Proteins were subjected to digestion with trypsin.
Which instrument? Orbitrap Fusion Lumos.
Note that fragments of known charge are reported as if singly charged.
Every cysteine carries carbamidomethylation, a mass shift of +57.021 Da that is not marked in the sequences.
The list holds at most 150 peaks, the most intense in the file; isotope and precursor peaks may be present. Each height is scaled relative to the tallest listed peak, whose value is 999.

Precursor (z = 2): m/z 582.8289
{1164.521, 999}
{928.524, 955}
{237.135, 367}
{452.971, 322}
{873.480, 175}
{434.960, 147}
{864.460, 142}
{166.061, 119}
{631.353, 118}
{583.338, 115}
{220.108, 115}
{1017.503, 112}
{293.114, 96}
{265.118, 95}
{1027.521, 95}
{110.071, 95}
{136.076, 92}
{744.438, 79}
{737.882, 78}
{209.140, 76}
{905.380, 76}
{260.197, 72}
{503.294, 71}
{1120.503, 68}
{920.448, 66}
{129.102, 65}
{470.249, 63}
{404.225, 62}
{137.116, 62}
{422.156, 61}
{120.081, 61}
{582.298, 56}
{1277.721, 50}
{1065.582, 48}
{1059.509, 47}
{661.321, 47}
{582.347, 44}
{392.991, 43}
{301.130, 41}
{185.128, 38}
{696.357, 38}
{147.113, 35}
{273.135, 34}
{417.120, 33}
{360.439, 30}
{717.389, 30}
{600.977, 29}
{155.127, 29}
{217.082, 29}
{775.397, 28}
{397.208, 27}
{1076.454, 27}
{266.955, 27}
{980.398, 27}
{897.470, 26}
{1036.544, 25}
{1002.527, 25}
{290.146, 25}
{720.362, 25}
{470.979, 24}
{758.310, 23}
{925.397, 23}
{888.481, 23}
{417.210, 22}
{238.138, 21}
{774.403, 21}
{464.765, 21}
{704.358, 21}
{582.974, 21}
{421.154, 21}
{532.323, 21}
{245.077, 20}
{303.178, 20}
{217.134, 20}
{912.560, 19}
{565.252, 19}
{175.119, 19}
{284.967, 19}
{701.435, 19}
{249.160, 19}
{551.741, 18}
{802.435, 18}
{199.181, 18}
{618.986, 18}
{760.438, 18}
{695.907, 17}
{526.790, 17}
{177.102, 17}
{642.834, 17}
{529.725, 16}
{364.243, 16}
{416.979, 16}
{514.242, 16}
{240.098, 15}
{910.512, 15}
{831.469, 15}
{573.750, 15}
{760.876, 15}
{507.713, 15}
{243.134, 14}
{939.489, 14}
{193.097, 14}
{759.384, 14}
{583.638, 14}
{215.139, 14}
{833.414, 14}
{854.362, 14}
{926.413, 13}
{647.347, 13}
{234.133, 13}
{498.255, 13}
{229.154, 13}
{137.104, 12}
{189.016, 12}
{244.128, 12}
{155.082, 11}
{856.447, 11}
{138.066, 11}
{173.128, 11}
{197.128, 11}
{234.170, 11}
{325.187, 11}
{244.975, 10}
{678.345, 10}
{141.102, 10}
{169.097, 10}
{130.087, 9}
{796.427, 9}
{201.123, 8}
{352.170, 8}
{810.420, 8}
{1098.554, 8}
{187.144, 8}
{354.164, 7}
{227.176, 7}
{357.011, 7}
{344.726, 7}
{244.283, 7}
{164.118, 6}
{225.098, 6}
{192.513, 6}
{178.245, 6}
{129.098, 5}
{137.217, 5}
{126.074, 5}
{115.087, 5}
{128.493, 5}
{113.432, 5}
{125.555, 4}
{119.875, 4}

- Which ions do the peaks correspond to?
  155.127 y(1) +K(+8), 532.323 y(4) +TYI, 647.347 y(5) +D, 760.438 y(6) +L, 831.469 y(7) +A, 928.524 y(8) +P, 464.765 y(8)^2+, 1065.582 y(9) +H, 237.135 b(2) +VH, 137.116 y(1)-H2O, 910.512 y(8)-H2O, 209.140 a(2), 397.208 PALD internal, 498.255 PALDT internal, 661.321 PALDTY internal, 110.071 imm(H), 136.076 imm(Y), 238.138 b(2) isotope

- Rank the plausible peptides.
  * VHPALDTYIK(+8) - near certain

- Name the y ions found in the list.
  y1, y4, y5, y6, y7, y8 and y9.

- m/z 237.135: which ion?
  You are looking at b(2) at m/z 237.135, which corresponds to the first 2 residues (VH), charge 1+.

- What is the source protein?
  Testis-expressed protein 264 (TEX264, Q9Y6I9), residues 151 to 160.